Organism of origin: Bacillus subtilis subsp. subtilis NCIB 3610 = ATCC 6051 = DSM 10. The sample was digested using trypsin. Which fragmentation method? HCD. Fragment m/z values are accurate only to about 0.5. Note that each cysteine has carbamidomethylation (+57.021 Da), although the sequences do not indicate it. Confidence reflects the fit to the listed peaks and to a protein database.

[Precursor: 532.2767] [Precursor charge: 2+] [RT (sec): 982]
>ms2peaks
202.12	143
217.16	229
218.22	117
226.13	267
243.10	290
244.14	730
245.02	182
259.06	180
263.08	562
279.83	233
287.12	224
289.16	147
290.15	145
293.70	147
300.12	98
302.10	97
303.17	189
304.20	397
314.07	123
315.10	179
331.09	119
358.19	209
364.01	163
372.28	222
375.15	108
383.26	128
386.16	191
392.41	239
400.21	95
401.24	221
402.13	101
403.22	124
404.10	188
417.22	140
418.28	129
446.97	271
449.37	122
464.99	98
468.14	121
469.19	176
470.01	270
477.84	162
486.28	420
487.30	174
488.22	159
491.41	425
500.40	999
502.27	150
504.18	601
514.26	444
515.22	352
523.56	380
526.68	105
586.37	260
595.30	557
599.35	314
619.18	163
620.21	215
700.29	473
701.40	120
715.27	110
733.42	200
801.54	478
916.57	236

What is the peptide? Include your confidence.
M[+15.9949]DTTINKPK (99%)

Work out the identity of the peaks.
  244.14 y2
  263.08 b2
  801.54 y7
  700.29 y6
  486.28 y4
  523.56 prec-H2O^2
  599.35 y5
  226.13 y2-H2O
  916.57 y8
  372.28 y3
  401.24 y7^2
  487.30 y4 isotope
  364.01 b3
  701.40 y6 isotope